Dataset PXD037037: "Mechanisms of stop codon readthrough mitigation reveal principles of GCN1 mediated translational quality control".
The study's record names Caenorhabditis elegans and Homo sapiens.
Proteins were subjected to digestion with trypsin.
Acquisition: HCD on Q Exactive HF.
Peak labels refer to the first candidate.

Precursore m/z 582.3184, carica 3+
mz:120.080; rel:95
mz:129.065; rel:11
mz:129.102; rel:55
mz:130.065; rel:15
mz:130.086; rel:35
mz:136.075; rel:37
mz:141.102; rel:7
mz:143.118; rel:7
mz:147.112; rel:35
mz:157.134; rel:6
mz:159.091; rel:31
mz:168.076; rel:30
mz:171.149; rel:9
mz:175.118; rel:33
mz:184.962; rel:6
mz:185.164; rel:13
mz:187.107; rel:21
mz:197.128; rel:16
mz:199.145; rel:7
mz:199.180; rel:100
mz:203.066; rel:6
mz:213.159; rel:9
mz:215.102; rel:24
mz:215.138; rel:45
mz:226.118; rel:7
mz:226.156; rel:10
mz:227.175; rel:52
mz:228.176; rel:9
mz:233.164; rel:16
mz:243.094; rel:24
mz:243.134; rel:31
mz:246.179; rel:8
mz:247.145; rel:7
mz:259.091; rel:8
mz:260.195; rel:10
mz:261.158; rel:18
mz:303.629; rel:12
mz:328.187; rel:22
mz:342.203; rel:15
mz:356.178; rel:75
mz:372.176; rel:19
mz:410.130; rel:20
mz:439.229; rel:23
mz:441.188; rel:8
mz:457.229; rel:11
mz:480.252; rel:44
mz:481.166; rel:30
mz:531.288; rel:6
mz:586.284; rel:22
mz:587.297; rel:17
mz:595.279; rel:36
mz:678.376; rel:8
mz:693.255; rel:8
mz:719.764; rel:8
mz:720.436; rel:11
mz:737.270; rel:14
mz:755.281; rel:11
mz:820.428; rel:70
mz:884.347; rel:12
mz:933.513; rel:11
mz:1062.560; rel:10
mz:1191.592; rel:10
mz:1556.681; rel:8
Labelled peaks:
mz,ion
175.118,y1
480.252,y4
595.279,y5
820.428,y7
933.513,y8
1062.560,y9
1191.592,y10
227.175,b2
342.203,b3
587.297,y10-H2O^2
199.180,a2
328.187,internal LDV
372.176,internal LEE
457.229,internal DVLE
136.075,immonium Y
Leading candidate: ILDVLEEIPKN[Deamidated]AAYR
Posterior probability: 0.99
Modifications: deamidation on N11; Monoisotopic mass: 1743.9407 Da; Precursor error: -4.2 ppm; Explained intensity: 35%; From protein: NADH dehydrogenase [ubiquinone] 1 alpha subcomplex subunit 5 (NDUFA5, Q16718); Species: Homo sapiens; Residues whose order the peaks leave open: V4-L5, P9-K10, A12-Y14